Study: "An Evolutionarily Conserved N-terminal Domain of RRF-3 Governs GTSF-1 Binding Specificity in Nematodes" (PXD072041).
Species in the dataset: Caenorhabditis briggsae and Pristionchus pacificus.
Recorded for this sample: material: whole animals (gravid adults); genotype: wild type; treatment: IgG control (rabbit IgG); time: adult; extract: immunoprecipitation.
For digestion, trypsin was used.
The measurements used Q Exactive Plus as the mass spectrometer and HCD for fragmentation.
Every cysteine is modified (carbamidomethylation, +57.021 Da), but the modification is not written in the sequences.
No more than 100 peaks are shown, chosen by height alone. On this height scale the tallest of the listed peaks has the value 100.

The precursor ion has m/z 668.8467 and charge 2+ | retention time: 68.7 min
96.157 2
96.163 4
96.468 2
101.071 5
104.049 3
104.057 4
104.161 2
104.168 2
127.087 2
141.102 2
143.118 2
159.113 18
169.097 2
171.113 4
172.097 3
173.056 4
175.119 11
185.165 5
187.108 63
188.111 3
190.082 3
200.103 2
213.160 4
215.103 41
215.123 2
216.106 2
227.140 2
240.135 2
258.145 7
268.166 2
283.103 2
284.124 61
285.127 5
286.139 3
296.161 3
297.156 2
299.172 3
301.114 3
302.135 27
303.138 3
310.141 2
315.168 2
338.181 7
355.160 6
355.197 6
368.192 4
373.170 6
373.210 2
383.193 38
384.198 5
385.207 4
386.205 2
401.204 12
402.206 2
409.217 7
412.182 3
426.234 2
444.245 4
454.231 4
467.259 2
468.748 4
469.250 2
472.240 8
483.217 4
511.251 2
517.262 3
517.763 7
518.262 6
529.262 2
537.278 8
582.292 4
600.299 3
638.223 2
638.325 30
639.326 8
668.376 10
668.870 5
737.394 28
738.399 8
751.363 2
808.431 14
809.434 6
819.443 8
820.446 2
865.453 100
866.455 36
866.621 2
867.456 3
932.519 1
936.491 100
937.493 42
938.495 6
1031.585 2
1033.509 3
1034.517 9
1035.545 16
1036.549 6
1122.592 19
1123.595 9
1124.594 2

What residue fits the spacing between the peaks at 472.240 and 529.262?
Subtraction gives 57.022, which matches the residue mass of glycine (G) (57.021).

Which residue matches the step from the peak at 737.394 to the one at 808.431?
The difference is 71.037, which corresponds to alanine (A), residue mass 71.037.

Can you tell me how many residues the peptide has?
The peptide is 13 residues long.

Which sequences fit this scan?
#1 DVSVAGAVTQAYR, 0.99

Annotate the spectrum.
175.119,y1
338.181,y2
409.217,y3
537.278,y4
638.325,y5
737.394,y6
808.431,y7
865.453,y8
936.491,y9
468.748,y9++
1122.592,y11
215.103,b2
302.135,b3
401.204,b4
472.240,b5
529.262,b6
600.299,b7
284.124,b3-H2O
383.193,b4-H2O
454.231,b5-H2O
511.251,b6-H2O
582.292,b7-H2O
187.108,a2
373.210,a4
444.245,a5
143.118,internal VA-CO
171.113,internal VA
200.103,internal QA
240.135,internal SVA-H2O
258.145,internal SVA
299.172,internal VAGA
315.168,internal SVAG
101.071,imm. Q
188.111,a2 13C
216.106,b2 13C
285.127,b3-H2O 13C
303.138,b3 13C
384.198,b4-H2O 13C
402.206,b4 13C
469.250,y9++ 13C
639.326,y5 13C
738.399,y6 13C
809.434,y7 13C
866.455,y8 13C
867.456,y8 13C2
937.493,y9 13C
938.495,y9 13C2
1123.595,y11 13C
1124.594,y11 13C2

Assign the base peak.
The signal at m/z 936.491 is annotated y9: the last 9 residues (AGAVTQAYR), charge 1+.

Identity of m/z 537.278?
The ion observed at m/z 537.278 is y4. It represents the last 4 residues (QAYR), charge 1+.

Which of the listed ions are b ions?
b2, b3, b4, b5, b6 and b7.

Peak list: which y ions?
y1, y2, y3, y4, y5, y6, y7, y8, y9 and y11.